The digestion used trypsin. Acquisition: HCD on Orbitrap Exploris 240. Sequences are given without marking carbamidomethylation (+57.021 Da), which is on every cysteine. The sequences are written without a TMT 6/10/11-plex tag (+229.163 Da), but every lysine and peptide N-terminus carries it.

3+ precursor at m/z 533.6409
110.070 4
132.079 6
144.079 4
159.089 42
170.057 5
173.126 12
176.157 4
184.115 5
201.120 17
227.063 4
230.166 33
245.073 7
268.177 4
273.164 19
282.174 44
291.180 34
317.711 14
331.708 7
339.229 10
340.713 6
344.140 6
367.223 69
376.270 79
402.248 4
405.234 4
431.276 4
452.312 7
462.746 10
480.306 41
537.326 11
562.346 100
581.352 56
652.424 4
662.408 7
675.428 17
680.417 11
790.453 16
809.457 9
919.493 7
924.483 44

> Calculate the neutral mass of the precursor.
The expression (m/z − 1.00728) × 3 evaluates to 1597.901 Da.

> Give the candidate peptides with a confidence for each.
HITVEDLWK 0.99

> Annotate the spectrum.
376.27	y(1)
562.35	y(2)
675.43	y(3)
790.45	y(4)
919.49	y(5)
367.22	b(1)
184.12	b(1)++
480.31	b(2)
581.35	b(3)
291.18	b(3)++
680.42	b(4)
340.71	b(4)++
809.46	b(5)
405.23	b(5)++
924.48	b(6)
462.75	b(6)++
273.16	y(2)-NH3++
282.17	b(3)-H2O++
662.41	b(4)-H2O
331.71	b(4)-H2O++
339.23	a(1)
452.31	a(2)
652.42	a(4)
173.13	int TV-CO
201.12	int TV
227.06	int ED-H2O
245.07	int ED
344.14	int VED
110.07	imm(H)
159.09	imm(W)
230.17	tag ion

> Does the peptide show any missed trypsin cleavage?
None were missed.

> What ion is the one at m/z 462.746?
m/z 462.746: b(6)++, the first 6 residues (HITVED), charge 2+.

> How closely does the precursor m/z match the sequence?
-14.1 ppm, based on a calculated m/z of 533.6484.